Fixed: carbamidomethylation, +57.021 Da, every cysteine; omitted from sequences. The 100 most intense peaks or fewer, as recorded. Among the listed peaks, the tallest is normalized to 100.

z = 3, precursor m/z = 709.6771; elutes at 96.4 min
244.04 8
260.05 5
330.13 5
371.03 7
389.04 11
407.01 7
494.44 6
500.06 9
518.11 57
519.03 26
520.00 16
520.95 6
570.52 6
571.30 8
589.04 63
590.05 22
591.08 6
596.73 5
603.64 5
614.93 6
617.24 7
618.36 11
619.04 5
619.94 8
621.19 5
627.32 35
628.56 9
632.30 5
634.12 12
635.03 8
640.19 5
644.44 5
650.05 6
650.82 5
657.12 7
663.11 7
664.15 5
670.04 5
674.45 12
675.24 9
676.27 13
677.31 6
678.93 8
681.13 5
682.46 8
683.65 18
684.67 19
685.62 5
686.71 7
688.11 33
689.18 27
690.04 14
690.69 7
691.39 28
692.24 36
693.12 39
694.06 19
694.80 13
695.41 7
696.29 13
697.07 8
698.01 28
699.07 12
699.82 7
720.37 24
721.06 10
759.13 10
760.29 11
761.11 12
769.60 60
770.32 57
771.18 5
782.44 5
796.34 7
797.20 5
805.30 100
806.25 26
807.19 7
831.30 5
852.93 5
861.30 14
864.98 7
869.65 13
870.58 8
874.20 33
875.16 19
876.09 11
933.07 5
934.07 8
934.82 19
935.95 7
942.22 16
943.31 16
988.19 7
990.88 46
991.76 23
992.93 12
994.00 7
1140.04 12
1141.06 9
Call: DQYLNTEEFLDAVAEELK (confidence 0.99)
Formula: C94H143N21O35
Intensity explained: 43%
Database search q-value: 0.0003
Observed mass: 2126.009 Da
Order not shown by the fragments: D1-Q2, L4-N5, T6-E7, E8-F9
Fragment matches: 260.05: y2; 371.03: y3-H2O; 389.04: y3; 407.01: b3; 500.06: y4-H2O; 518.11: y4; 519.03: y4 iso1; 570.52: b9(2+); 589.04: y5; 590.05: y5 iso1; 627.32: b10(2+); 632.30: y11(2+); 634.12: b5; 684.67: b11(2+); 688.11: y6; 720.37: b12(2+); 759.13: y7; 769.60: b13(2+); 805.30: b14(2+); 869.65: b15(2+); 874.20: y8; 875.16: y8 iso1; 942.22: y16(2+); 990.88: b17(2+)

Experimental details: Proteins were cut into peptides with trypsin. Frag. method: CID. Fragment m/z values are accurate only to about 0.5.